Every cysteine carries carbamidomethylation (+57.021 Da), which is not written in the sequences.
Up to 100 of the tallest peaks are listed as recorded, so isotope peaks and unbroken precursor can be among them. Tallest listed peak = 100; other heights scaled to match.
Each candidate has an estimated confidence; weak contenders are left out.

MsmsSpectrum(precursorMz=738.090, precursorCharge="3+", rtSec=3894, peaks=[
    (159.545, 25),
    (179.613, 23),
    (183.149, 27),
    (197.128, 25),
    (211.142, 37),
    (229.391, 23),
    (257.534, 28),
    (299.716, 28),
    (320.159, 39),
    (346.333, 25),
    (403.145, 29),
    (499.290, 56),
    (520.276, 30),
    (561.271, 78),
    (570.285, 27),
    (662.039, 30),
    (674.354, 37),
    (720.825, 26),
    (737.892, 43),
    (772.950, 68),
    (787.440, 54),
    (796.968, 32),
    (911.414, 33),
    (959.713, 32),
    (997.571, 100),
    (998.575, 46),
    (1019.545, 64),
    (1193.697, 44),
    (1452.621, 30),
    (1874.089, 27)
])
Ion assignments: 997.571 -> y10 | 561.271 -> y6 | 1019.545 -> b12 | 499.290 -> y10^2+ | 787.440 -> y8 | 998.575 -> y10 isotope | 1193.697 -> y12 | 211.142 -> int. PL | 674.354 -> y7 | 183.149 -> int. PL-CO | 197.128 -> int. VP
Ranked matches: {"GAAGELVAPPGVPVPLLIGGNGTR": "60%", "anything else": "40%"}
Observed mass: 2211.248 Da

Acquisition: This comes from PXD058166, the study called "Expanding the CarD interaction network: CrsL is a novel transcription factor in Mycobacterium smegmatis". The sample is from Mycolicibacterium smegmatis. Conditions of this sample: material: cells; genotype: CarD-FLAG; treatment: anhydrotetracycline induction; dose: 1 ng/mL anhydrotetracycline; time: stationary phase (24 h); medium: Middlebrook 7H9 with 0.2% glycerol and 0.05% Tween 80; extract: anti-FLAG immunoprecipitation eluate. Protein cleavage by trypsin. MS instrument: Orbitrap Fusion Lumos | fragmentation: HCD.